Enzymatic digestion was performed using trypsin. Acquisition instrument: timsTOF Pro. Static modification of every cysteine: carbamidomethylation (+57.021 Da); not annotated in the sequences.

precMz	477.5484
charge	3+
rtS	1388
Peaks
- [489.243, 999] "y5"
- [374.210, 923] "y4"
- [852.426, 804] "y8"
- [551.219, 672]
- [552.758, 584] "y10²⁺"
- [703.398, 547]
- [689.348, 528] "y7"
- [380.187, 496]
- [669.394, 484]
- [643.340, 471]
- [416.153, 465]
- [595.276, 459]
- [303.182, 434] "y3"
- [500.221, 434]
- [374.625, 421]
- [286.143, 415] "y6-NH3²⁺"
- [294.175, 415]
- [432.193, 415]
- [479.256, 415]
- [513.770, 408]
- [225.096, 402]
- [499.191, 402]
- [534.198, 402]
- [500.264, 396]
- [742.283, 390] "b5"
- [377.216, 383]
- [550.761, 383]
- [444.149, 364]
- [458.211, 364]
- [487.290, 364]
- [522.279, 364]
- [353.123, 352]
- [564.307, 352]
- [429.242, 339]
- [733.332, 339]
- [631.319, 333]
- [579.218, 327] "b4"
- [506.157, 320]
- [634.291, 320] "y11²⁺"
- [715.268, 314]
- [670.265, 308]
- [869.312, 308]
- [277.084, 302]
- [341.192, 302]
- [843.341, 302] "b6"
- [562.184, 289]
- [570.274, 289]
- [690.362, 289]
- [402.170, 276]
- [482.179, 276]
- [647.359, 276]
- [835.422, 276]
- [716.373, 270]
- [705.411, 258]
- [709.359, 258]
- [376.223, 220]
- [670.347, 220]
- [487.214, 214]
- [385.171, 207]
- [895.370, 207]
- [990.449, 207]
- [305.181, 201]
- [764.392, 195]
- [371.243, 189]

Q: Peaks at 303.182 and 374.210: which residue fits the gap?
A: Between the peaks lies a gap of 71.028, matching alanine (A), for which the residue mass is 71.037.

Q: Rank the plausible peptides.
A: YYDHYTVDAAGR
Conf.: confident, 99%

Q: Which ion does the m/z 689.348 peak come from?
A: At m/z 689.348: y7, corresponding to the last 7 residues (TVDAAGR), charge 1+.

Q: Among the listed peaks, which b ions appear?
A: b4, b5 and b6.